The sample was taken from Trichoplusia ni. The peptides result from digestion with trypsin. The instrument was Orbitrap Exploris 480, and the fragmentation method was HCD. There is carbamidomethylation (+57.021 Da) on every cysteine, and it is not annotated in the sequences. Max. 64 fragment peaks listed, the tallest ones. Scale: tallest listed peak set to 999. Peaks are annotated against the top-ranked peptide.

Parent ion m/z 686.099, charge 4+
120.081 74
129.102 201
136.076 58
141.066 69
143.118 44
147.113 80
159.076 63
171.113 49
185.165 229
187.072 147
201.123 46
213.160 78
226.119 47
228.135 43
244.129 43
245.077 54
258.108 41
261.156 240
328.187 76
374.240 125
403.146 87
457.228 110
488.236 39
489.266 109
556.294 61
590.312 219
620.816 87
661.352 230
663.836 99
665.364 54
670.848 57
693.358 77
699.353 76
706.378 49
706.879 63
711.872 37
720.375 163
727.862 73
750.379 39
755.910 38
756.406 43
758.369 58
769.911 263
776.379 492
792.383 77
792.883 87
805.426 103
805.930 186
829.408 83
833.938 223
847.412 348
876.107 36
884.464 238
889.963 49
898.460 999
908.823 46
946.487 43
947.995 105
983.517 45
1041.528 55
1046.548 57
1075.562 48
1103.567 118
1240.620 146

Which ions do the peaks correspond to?
y1 +K at 147.113; y2 +N at 261.156; y3 +I at 374.240; y4 +D at 489.266; y5 +T at 590.312; y6 +A at 661.352; y7 +D at 776.379; y8 +A at 847.412; y9 +V at 946.487; b2 +VI at 213.160; b3 +D at 328.187; b4 +E at 457.228; b5 +V at 556.294; b6 +H at 693.358; b7 +G at 750.379; b11^2 at 663.836; b12^2 +L at 720.375; b13^2 +V at 769.911; b14^2 +A at 805.426; b15^2 +G at 833.938; b16^2 +E at 898.460; b17^2 +V at 947.995; b18^2 +A at 983.517; y1-18 at 129.102; y2-17 at 244.129; y7-18 at 758.369; y8-18 at 829.408; a2 at 185.165; a6 at 665.364; int(VA-28) at 143.118; int(GE-28) at 159.076; int(VA) at 171.113; int(GE) at 187.072; int(SL) at 201.123; int(IN) at 228.135; int(DE) at 245.077; int(AGE) at 258.108; int(DATD) at 403.146; imm. F at 120.081; b14^2 M+1 at 805.930

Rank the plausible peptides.
VIDEVHGFWRSLVAGEVADATDINK - 0.90

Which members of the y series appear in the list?
y1, y2, y3, y4, y5, y6, y7, y8 and y9.